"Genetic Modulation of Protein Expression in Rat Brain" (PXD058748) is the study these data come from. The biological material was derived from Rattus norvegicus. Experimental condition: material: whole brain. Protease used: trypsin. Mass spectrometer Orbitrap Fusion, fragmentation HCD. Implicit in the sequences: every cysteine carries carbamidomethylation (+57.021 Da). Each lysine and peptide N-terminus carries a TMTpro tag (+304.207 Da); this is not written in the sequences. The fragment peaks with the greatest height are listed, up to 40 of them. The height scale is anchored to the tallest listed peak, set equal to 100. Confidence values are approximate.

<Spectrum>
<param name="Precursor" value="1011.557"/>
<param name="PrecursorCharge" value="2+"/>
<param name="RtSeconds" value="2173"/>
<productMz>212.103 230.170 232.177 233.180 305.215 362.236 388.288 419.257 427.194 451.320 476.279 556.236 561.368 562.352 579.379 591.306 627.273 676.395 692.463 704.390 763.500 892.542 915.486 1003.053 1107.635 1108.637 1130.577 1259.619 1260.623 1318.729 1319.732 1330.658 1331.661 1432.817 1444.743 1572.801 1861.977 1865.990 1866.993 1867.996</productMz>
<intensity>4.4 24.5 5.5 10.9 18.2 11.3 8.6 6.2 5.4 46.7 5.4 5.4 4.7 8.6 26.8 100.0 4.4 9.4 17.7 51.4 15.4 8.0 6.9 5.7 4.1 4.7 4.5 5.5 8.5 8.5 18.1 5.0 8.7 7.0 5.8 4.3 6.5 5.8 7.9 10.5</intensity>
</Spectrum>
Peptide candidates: {"GGGDLPNSQEALQK": "firm"}
Modified residues: only the fixed ones | Chemical formula: C74[13C]14H146N20[15N]4O29 | Calculated monoisotopic mass: 2021.1039 Da | Explained intensity: 75% | Bond coverage: 11 of 13 | Order not shown by the fragments: P6-N7, S8-Q9
Assigned peaks: 451.320 is y1 | 579.379 is y2 | 692.463 is y3 | 763.500 is y4 | 892.542 is y5 | 1107.635 is y7 | 1318.729 is y9 | 362.236 is b1 | 419.257 is b2 | 476.279 is b3 | 591.306 is b4 | 704.390 is b5 | 915.486 is b7 | 1130.577 is b9 | 1259.619 is b10 | 1330.658 is b11 | 561.368 is y2-H2O | 562.352 is y2-NH3 | 676.395 is a5 | 1003.053 is parent-NH3^2 | 212.103 is internal PN | 427.194 is internal PNSQ | 556.236 is internal PNSQE | 627.273 is internal PNSQEA | 305.215 is tag ion | 1108.637 is y7 isotope